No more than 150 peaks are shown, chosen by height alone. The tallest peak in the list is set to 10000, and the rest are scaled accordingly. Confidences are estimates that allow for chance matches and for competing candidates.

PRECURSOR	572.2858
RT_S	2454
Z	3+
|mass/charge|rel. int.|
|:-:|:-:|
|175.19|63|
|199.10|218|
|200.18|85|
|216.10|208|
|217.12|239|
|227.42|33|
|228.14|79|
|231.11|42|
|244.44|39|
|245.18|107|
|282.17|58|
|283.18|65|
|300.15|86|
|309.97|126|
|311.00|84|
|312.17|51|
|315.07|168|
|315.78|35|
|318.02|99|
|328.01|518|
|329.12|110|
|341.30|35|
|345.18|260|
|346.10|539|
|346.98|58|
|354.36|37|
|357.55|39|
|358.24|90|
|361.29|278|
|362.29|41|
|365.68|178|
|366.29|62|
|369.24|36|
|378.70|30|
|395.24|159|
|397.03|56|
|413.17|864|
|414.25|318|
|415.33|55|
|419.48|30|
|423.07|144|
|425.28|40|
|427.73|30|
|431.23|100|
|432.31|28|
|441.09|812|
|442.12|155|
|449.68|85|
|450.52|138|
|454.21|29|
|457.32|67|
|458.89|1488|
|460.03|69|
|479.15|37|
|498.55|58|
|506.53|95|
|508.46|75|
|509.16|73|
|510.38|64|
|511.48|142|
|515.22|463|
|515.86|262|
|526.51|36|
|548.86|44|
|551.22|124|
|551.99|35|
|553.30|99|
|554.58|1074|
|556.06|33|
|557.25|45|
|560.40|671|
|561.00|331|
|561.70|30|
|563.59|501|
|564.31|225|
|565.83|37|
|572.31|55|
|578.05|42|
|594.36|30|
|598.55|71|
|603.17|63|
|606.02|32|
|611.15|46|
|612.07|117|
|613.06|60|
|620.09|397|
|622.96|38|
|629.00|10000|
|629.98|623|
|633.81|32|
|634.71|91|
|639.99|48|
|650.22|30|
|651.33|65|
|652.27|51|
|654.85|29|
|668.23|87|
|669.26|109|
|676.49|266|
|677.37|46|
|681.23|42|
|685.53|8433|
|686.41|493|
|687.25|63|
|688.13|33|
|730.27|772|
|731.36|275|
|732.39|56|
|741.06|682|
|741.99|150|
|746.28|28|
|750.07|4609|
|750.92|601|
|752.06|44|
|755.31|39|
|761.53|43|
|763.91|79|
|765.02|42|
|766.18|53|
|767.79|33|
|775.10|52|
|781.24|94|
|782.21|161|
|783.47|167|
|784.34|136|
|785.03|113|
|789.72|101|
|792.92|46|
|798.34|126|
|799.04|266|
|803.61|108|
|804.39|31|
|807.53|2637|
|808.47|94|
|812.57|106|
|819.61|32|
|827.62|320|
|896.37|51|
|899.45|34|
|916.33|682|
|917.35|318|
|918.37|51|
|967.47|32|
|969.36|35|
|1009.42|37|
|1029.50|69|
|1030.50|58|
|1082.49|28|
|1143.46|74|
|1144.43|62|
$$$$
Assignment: TN(deam)ELLNLWTHMWR 95%
Theoretical neutral mass: 1713.8297 Da; Mass error: +3.4 ppm; Share of listed intensity explained: 67%; Bond coverage: 7 of 12; Measured neutral mass: 1713.836 Da
Peak labels:
361.29 → y2+
730.27 → y5+
916.33 → y6+
458.89 → y6++
515.22 → y7++
685.53 → y10++
750.07 → y11++
807.53 → y12++
217.12 → b2+
346.10 → b3+
676.49 → y10-H2O++
199.10 → b2-H2O+
328.01 → b3-H2O+
441.09 → b4-H2O+
629.00 → y9++ or y4+
362.29 → y2+ 13C
442.12 → b4-H2O+ 13C
731.36 → y5+ 13C
917.35 → y6+ 13C

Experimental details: The biological material was derived from Arabidopsis thaliana. The study maps in vivo phosphorylation sites of the Arabidopsis clock protein TOC1. A Myc-tagged N-terminal portion of TOC1, wild type or a mutant (S194A, S201A, T204A), was expressed in tobacco leaves, immunoprecipitated, separated by SDS-PAGE, and gel bands were analysed by mass spectrometry. Conditions of this sample: material: leaf; extract: anti-Myc immunoprecipitate, SDS-PAGE gel band. Enzyme: trypsin. Acquired on LTQ Orbitrap with CID. Fragment tolerance: 0.5 m/z.